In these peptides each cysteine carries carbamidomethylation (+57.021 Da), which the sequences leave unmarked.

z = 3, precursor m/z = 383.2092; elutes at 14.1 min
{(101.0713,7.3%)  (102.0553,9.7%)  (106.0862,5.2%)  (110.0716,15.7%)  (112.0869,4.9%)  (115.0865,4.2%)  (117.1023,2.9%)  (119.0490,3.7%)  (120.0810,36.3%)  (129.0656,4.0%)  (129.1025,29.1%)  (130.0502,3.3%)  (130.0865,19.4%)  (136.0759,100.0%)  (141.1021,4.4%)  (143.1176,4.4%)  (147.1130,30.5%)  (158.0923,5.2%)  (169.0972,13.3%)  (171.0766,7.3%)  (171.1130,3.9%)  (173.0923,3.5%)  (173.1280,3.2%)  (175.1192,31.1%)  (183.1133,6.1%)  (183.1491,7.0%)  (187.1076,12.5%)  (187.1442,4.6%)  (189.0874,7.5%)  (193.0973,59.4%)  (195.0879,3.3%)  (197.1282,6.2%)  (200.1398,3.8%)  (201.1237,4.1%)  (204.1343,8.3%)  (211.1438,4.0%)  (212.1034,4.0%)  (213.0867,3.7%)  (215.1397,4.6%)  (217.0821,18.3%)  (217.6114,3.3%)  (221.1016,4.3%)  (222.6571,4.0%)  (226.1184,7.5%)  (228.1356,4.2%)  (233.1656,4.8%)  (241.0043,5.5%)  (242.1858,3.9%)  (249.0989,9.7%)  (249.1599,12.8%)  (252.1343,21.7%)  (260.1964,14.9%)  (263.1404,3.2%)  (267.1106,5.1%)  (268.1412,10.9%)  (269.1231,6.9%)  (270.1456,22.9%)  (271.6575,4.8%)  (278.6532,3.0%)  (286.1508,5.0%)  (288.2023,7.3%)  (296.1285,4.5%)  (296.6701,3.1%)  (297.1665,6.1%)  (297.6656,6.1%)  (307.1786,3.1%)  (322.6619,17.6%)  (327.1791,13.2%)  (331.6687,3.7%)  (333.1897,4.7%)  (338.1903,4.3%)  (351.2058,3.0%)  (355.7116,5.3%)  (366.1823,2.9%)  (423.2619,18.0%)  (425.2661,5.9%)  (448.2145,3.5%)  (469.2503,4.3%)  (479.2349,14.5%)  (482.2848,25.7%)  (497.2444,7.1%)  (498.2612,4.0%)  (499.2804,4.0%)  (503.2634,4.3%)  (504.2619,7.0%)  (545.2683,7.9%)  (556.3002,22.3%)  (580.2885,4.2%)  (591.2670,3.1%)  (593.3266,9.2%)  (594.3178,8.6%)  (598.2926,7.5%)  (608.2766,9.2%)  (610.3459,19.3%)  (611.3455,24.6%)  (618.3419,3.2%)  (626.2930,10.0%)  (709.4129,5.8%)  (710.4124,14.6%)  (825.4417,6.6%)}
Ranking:
1. ERPNEVYLK | 99%
Mods: none | Chemical formula: C51H82N14O16 | Precursor mass error: +2.1 ppm | Intensity explained: 31% | Cleavages seen: 6 of 8 | Measured neutral mass: 1146.606 Da | Order not fixed by the main ion series: E1-R2, P3-N4
Marked peaks:
- 136.08: imm Y
- 147.11: y1
- 129.10: y1-18
- 130.09: y1-17
- 423.26: y3
- 260.20: y2
- 479.23: b4-18
- 268.14: b2-18
- 626.29: b5
- 102.06: a1
- 608.28: b5-18
- 598.29: a5
- 497.24: b4
- 269.12: b2-17
- 286.15: b2
- 112.09: imm R-17
- 469.25: a4
- 242.19: y2-18
- 366.18: b3-17

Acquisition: The sample material stems from Vibrio cholerae O1 biovar El Tor str. N16961. The digesting enzyme was trypsin. Acquired on Orbitrap Fusion Lumos.